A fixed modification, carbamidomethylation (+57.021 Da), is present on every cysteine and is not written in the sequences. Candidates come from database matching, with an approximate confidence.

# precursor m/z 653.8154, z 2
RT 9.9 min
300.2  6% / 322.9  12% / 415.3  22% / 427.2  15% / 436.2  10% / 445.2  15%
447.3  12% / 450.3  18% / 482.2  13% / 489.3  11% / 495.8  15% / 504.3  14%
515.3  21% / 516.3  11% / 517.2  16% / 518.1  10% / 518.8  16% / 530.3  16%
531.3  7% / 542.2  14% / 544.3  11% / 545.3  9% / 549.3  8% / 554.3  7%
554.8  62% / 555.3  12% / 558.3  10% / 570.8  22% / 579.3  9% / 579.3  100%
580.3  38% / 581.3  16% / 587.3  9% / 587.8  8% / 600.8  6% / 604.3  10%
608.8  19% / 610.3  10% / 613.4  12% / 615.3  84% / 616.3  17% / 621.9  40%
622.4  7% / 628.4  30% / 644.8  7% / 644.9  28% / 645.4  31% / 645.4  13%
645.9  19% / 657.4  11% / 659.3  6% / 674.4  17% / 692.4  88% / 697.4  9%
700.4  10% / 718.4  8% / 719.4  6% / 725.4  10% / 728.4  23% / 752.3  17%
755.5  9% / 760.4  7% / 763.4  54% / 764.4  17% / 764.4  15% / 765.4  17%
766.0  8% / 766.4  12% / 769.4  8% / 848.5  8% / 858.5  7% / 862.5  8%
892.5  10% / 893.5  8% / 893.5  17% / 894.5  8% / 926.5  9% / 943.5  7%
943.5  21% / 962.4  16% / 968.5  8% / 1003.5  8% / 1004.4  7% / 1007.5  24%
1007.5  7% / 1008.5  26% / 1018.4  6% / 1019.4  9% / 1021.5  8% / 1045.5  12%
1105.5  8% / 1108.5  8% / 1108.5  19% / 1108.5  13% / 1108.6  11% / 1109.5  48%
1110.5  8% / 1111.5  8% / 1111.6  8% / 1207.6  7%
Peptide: VVTDEAIEQM(ox)R
ID confidence: 0.99
Runners-up: none
PTMs: oxidation on M10 | Elemental formula: C53H91N15O21S | Mass error: -5.5 ppm | Explained intensity: 41% | Bonds covered: 8 of 10 | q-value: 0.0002 | Order taken from the database: Q9-R11
Ions assigned: 300.2 -> b3 | 415.3 -> b4 | 450.3 -> y3 | 504.3 -> y8 2+ | 544.3 -> b5 | 554.8 -> y9 2+ | 579.3 -> y4 | 580.3 -> y4 isotope | 604.3 -> y10 2+ | 615.3 -> b6 | 616.3 -> b6 isotope | 644.9 -> prec-H2O 2+ | 674.4 -> y5-H2O | 692.4 -> y5 | 728.4 -> b7 | 763.4 -> y6 | 764.4 -> y6 isotope | 892.5 -> y7 | 968.5 -> b9-NH3 | 1007.5 -> y8 | 1108.5 -> y9 | 1207.6 -> y10

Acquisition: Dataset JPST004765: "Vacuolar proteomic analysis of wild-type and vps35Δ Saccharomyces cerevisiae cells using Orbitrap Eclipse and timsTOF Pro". Sampled organism(s): Saccharomyces cerevisiae. For digestion, trypsin was used. MS2 resolution: low (0.5 m/z tolerance).